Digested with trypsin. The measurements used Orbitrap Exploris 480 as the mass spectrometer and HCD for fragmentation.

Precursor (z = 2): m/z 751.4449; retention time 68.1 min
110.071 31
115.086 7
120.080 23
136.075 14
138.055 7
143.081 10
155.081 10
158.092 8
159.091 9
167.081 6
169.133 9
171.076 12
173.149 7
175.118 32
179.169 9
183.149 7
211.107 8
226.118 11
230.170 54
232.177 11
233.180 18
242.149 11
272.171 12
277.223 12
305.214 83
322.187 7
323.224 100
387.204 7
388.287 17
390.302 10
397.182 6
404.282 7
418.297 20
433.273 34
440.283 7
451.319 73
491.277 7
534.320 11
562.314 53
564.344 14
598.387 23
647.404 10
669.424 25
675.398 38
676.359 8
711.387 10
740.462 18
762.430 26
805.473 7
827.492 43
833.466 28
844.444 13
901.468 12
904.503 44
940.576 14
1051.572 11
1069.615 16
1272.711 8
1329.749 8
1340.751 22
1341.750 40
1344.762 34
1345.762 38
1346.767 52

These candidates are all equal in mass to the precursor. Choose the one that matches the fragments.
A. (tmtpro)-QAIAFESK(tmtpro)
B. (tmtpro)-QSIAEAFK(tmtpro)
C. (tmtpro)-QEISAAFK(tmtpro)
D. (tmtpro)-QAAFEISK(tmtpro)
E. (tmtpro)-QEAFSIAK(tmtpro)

It is C, (tmtpro)-QEISAAFK(tmtpro). b and y ions with a match: 4 for A, 8 for B, 14 for C, 4 for D and 6 for E.

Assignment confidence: near certain, 99%
Ions assigned: 120.080 is imm(F), 305.214 is cleaved tag, 433.273 is b1+, 451.319 is y1+, 534.320 is a2+, 562.314 is b2+, 598.387 is y2+, 647.404 is a3+, 669.424 is y3+, 675.398 is b3+, 740.462 is y4+, 762.430 is b4+, 805.473 is a5+, 827.492 is y5+, 833.466 is b5+, 904.503 is b6+, 940.576 is y6+, 1051.572 is b7+, 1069.615 is y7+